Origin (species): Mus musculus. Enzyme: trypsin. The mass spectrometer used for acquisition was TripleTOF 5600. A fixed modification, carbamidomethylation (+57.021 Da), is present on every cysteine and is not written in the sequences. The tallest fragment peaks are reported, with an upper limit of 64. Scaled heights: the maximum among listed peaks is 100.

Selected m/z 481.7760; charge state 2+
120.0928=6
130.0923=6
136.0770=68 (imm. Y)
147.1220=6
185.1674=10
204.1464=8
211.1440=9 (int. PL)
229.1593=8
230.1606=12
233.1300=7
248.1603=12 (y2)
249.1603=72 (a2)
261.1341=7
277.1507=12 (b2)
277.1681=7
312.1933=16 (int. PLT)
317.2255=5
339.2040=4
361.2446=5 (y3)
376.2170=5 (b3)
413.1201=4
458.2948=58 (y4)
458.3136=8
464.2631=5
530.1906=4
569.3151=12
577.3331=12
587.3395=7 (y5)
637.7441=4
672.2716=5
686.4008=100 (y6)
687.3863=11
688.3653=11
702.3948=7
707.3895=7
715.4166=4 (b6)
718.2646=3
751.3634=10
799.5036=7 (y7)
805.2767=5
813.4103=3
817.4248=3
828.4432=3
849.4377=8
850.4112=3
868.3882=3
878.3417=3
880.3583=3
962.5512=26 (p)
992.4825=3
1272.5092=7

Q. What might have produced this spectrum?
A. YIVEPLTK
Confidence: 99%

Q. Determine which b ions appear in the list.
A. b2, b3 and b6.

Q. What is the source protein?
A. Beta-1,3-galactosyl-O-glycosyl-glycoprotein beta-1,6-N-acetylglucosaminyltransferase (Gcnt1, Q09324), residues 109 to 116.

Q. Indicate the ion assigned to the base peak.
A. The peak at m/z 686.4008 belongs to y6, i.e. the last 6 residues (VEPLTK), charge 1+.

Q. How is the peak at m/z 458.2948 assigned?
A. That's y4 at m/z 458.2948, in other words the last 4 residues (PLTK), charge 1+.